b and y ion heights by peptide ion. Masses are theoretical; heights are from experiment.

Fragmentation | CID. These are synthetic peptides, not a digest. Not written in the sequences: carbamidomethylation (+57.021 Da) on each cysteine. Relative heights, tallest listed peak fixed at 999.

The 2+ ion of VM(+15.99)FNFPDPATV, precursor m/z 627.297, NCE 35
219.134 99 <y2>
247.111 31 <b2>
290.171 3 <y3>
387.224 187 <y4>
394.180 39 <b3>
502.251 52 <y5>
508.222 133 <b4>
599.304 999 <y6>
655.291 768 <b5>
746.372 128 <y7>
752.344 27 <b6>
860.415 42 <y8>
867.371 281 <b7>
964.423 3 <b8>
1007.483 14 <y9>
1035.460 207 <b9>
1136.508 46 <b10>

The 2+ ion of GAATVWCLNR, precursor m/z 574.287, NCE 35
175.119 16 <y1>
200.103 20 <b3>
289.162 105 <y2>
301.151 61 <b4>
374.682 11 <y5^2>
400.219 225 <b5>
402.246 79 <y3>
424.216 12 <y6^2>
474.740 71 <y7^2>
510.258 156 <y8^2>
545.777 14 <y9^2>
562.277 219 <y4>
586.298 51 <b6>
746.329 41 <b7>
748.356 999 <y5>
847.424 171 <y6>
859.413 75 <b8>
948.472 71 <y7>
973.456 32 <b9>
1019.509 14 <y8>

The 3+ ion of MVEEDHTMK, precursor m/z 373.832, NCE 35
147.113 36 <y1>
190.104 1 <y3^2>
231.116 355 <b2>
258.634 87 <y4^2>
278.153 20 <y2>
360.159 15 <b3>
379.201 42 <y3>
380.668 56 <y6^2>
421.671 16 <b7^2>
445.190 999 <y7^2>
489.201 29 <b4>
516.260 21 <y4>
604.228 11 <b5>
631.287 38 <y5>
741.287 1 <b6>
760.329 80 <y6>
842.335 16 <b7>
889.372 8 <y7>

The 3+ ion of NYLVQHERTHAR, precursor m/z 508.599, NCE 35
175.119 19 <y1>
192.111 1 <y3^2>
246.156 4 <y2>
278.114 116 <b2>
320.686 23 <y5^2>
378.195 24 <b6^2>
383.215 10 <y3>
385.207 39 <y6^2>
391.198 144 <b3>
442.717 8 <b7^2>
453.736 64 <y7^2>
484.263 39 <y4>
490.266 135 <b4>
517.766 142 <y8^2>
520.767 4 <b8^2>
567.300 461 <y9^2>
571.291 3 <b9^2>
618.325 21 <b5>
623.842 999 <y10^2>
640.364 21 <y5>
675.339 17 <b11^2>
705.373 56 <y11^2>
755.383 13 <b6>
769.406 7 <y6>
884.426 6 <b7>
906.465 1 <y7>

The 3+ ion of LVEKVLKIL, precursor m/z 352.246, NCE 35
132.102 27 <y1>
187.144 2 <y3^2>
213.160 183 <b2>
235.652 4 <b4^2>
243.686 13 <y4^2>
245.186 22 <y2>
285.186 17 <b5^2>
293.220 69 <y5^2>
342.202 22 <b3>
357.268 40 <y6^2>
373.281 40 <y3>
405.776 32 <b7^2>
421.789 781 <y7^2>
462.318 34 <b8^2>
470.297 29 <b4>
471.323 999 <y8^2>
486.365 75 <y4>
569.366 12 <b5>
585.433 35 <y5>
682.450 2 <b6>
713.528 9 <y6>
810.545 2 <b7>
842.571 1 <y7>

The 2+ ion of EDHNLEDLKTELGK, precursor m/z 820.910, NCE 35
245.077 1 <b2>
317.218 91 <y3>
382.136 49 <b3>
394.747 4 <y7^2>
427.170 5 <b7^2>
446.261 50 <y4>
452.261 4 <y8^2>
496.179 48 <b4>
516.782 8 <y9^2>
547.309 155 <y5>
573.324 17 <y10^2>
598.283 7 <b10^2>
609.263 125 <b5>
630.346 60 <y11^2>
662.804 11 <b11^2>
675.404 119 <y6>
698.875 999 <y12^2>
719.346 15 <b12^2>
738.305 110 <b6>
747.857 74 <b13^2>
756.389 175 <y13^2>
788.488 428 <y7>
853.332 136 <b7>
903.515 170 <y8>
966.416 120 <b8>
1032.557 267 <y9>
1094.511 52 <b9>
1145.641 180 <y10>
1195.559 20 <b10>
1259.684 157 <y11>
1324.602 61 <b11>
1396.743 1 <y12>
1437.686 54 <b12>
1494.707 22 <b13>
1511.770 2 <y13>

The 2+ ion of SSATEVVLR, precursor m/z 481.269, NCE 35
175.071 482 <b2>
175.119 482 <y1>
243.674 1 <y4^2>
246.108 86 <b3>
288.203 585 <y2>
308.195 9 <y5^2>
347.156 298 <b4>
358.719 49 <y6^2>
387.271 703 <y3>
394.237 344 <y7^2>
437.753 48 <y8^2>
476.199 2 <b5>
486.340 666 <y4>
575.267 278 <b6>
615.382 790 <y5>
674.336 256 <b7>
716.430 819 <y6>
787.420 999 <b8>
787.467 999 <y7>
874.499 16 <y8>

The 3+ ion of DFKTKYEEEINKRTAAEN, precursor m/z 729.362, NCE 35
262.103 17 <y2>
263.103 29 <b2>
331.167 7 <y6^2>
333.140 20 <y3>
391.198 44 <b3>
392.205 7 <b6^2>
395.214 21 <y7^2>
404.178 21 <y4>
452.236 37 <y8^2>
492.245 99 <b4>
505.225 46 <y5>
508.778 176 <y9^2>
521.248 45 <b8^2>
573.299 203 <y10^2>
620.340 94 <b5>
637.820 191 <y11^2>
642.311 733 <b10^2>
661.326 160 <y6>
699.333 117 <b11^2>
702.342 193 <y12^2>
763.380 71 <b12^2>
783.404 41 <b6>
783.873 322 <y13^2>
789.421 42 <y7>
841.431 113 <b13^2>
847.921 341 <y14^2>
891.955 83 <b14^2>
898.445 999 <y15^2>
903.464 124 <y8>
912.446 103 <b7>
927.473 262 <b15^2>
962.492 381 <y16^2>
962.992 381 <b16^2>
1016.548 143 <y9>
1027.513 286 <b17^2>
1041.489 84 <b8>
1145.591 24 <y10>
1170.531 46 <b9>
1274.634 12 <y11>
1283.615 13 <b10>
1397.658 4 <b11>
1566.740 3 <y13>

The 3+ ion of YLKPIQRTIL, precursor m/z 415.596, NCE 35
132.102 85 <y1>
203.128 30 <b3^2>
245.186 13 <y2>
277.155 129 <b2>
308.197 22 <b5^2>
315.700 12 <y5^2>
346.234 7 <y3>
372.226 110 <b6^2>
372.242 110 <y6^2>
405.250 20 <b3>
420.769 12 <y7^2>
450.277 41 <b7^2>
484.816 704 <y8^2>
500.801 97 <b8^2>
502.302 84 <b4>
502.335 84 <y4>
541.358 348 <y9^2>
557.343 999 <b9^2>
615.386 9 <b5>
630.393 80 <y5>
743.445 2 <b6>
743.477 2 <y6>
840.530 31 <y7>
1000.594 1 <b8>

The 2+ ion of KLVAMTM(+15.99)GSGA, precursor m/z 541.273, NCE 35
234.108 45 <y3>
242.186 92 <b2>
272.170 2 <b5^2>
291.130 108 <y4>
322.694 7 <b6^2>
341.255 725 <b3>
396.211 13 <b7^2>
412.292 489 <b4>
424.722 25 <b8^2>
438.165 277 <y5>
468.238 217 <b9^2>
496.749 486 <b10^2>
644.380 275 <b6>
670.253 452 <y7>
741.291 999 <y8>
791.415 313 <b7>
840.359 197 <y9>
848.437 169 <b8>
935.469 566 <b9>
953.443 14 <y10>
992.490 54 <b10>

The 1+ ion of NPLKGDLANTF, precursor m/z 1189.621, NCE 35
381.177 7 <y3>
452.214 22 <y4>
453.282 137 <b4>
510.303 71 <b5>
565.298 37 <y5>
625.330 221 <b6>
680.325 9 <y6>
737.346 59 <y7>
738.414 342 <b7>
809.452 614 <b8>
865.441 990 <y8>
923.495 472 <b9>
978.525 478 <y9>
1024.542 999 <b10>
1075.578 521 <y10>